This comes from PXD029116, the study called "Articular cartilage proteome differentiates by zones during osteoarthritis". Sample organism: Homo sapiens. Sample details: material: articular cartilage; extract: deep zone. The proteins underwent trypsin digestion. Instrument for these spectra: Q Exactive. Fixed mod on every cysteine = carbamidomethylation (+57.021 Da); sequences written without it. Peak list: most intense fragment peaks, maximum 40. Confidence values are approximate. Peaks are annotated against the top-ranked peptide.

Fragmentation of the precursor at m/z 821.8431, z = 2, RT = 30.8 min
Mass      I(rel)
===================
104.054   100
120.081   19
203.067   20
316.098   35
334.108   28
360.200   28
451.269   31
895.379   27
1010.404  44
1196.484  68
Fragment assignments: none
Candidate peptides: unassigned